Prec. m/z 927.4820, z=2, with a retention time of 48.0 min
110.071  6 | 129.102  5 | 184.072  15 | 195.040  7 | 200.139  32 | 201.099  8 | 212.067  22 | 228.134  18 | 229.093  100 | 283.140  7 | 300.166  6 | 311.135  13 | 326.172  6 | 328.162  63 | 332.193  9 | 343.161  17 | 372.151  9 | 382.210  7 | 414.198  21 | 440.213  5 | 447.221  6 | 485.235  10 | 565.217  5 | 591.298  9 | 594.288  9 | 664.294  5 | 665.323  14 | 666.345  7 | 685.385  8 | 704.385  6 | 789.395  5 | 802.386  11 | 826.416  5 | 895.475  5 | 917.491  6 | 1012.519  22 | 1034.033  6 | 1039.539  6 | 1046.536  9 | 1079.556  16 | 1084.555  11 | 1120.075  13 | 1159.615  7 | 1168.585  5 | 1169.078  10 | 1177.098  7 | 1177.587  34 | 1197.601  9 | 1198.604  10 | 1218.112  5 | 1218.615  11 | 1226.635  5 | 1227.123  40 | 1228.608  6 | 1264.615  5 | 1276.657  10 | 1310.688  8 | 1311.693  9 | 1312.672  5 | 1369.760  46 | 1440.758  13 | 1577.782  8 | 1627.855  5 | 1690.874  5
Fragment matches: y7-H2O at 665.323; y14 isotope at 1311.693; y14 at 1310.688; y11 at 1039.539; y1-H2O at 129.102
Rank 1: SVEDLSAILTAAGSSFASK, 60%; or KRVIDLM(+15.99)TESGFNAEK, 5%
The fragments do not clearly separate these candidates.
Probably co-isolated: NIDAAPLLENVLSLDEK (2+), giving b2 at 228.134; b3 at 343.161; b4 at 414.198; b5 at 485.235; y5 at 591.298; y6 at 704.385; y8 at 917.491; y9 at 1046.536; y10 at 1159.615; y12 at 1369.760

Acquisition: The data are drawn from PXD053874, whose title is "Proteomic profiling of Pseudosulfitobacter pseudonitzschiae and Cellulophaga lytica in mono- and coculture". The study's record names Cellulophaga lytica and Pseudosulfitobacter pseudonitzschiae. Sample details: material: cells from agar colonies; medium: RMAR agar (1.2% agar). Enzymatic digestion was performed using trypsin. Acquisition details: instrument Orbitrap Exploris 480, fragmentation HCD.